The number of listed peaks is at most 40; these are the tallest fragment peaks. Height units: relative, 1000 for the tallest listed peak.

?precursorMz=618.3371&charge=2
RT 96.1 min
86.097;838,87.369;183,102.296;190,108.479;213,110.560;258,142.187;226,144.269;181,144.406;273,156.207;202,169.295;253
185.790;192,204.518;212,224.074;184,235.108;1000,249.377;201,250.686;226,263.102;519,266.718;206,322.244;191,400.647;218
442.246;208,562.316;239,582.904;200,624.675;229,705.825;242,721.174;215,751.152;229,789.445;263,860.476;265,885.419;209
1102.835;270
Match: DFLAGGISAAVSK [fairly confident]
Modified residues: none | Formula: C55H90N14O18 | Matched intensity: 37%
Labelled peaks: {"86.097": "L/I immonium", "235.108": "a2+", "263.102": "b2+", "562.316": "y6+", "789.445": "y9+", "860.476": "y10+"}

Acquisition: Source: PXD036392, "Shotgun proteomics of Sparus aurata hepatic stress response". Origin (species): Sparus aurata. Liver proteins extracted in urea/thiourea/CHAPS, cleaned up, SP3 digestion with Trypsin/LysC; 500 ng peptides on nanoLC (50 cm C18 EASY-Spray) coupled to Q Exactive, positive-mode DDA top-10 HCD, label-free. Digestion protease: trypsin. The peptides were measured on Q Exactive.